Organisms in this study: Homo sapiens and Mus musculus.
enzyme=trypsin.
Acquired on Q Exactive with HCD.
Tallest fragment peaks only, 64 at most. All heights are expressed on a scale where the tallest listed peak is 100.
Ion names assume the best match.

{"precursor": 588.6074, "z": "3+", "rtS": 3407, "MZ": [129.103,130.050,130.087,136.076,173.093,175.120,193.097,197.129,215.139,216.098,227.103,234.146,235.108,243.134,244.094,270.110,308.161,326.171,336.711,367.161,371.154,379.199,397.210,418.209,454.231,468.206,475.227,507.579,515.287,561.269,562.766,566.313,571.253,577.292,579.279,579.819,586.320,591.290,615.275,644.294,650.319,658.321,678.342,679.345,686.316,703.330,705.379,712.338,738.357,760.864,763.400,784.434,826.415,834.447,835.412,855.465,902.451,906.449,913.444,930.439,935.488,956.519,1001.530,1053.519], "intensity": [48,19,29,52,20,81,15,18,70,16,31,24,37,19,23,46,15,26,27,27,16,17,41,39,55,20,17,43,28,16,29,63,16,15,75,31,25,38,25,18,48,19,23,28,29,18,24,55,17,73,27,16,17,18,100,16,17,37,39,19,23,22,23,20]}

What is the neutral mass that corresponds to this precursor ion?
1762.800 Da, from (m/z − 1.00728) × 3.

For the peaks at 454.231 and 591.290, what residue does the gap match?
For a gap of 137.059, the match is histidine (H), with residue mass 137.059.

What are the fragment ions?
{"234.146": "y2 +SK", "397.210": "y3 +Y", "454.231": "y4 +G", "591.290": "y5 +H", "738.357": "y6 +F", "835.412": "y7 +P", "418.209": "y7++", "906.449": "y8 +A", "1053.519": "y9 +F", "712.338": "y13++", "760.864": "y14++ +P", "507.579": "y14+++", "244.094": "b3 +GGE", "129.103": "y1-H2O", "130.087": "y1-NH3", "379.199": "y3-H2O", "703.330": "y13-H2O++", "216.098": "a3", "270.110": "PGD internal", "367.161": "PPGD internal", "371.154": "PGDT internal", "615.275": "PPGDTF internal", "136.076": "immonium Y"}

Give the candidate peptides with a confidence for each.
  GGEPPGDTFAPFHGYSK	99%